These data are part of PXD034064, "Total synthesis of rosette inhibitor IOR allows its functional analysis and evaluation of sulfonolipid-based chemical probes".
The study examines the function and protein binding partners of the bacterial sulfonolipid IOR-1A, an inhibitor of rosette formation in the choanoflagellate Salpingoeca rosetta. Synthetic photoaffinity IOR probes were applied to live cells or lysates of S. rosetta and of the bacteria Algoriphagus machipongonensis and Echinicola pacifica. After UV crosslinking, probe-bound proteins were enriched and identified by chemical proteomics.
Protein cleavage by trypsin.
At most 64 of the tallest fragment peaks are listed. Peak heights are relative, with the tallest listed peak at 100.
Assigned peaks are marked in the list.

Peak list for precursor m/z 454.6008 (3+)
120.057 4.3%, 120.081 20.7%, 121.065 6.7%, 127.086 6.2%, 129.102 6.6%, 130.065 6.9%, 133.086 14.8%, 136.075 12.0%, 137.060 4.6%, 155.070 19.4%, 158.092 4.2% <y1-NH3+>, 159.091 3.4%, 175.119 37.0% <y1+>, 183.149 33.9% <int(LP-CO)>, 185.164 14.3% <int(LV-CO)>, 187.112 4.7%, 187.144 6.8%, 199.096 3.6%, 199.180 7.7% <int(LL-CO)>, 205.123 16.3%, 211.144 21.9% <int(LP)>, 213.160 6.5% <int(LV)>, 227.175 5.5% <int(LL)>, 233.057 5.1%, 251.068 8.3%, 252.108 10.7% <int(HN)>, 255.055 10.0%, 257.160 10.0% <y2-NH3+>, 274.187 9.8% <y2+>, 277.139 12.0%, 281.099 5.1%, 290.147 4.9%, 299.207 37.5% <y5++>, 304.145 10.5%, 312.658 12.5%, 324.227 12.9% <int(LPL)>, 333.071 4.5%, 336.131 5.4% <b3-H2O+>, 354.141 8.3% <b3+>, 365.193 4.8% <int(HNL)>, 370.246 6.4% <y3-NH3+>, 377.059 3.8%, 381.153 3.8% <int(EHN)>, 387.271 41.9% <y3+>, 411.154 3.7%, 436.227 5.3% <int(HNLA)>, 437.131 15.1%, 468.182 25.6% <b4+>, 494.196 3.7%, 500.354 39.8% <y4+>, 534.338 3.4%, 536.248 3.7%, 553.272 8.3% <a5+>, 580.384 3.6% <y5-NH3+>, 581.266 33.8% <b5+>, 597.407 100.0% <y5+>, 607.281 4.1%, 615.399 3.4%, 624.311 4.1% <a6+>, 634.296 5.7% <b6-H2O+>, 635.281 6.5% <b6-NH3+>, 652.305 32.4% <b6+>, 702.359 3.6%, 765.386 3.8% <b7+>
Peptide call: SEHNLALPLLVR (very strong, 99%)
Mods: none
Chemical formula: C61H104N18O17
Calculated mass: 1360.7827 Da
Backbone bonds with an ion: 9 of 11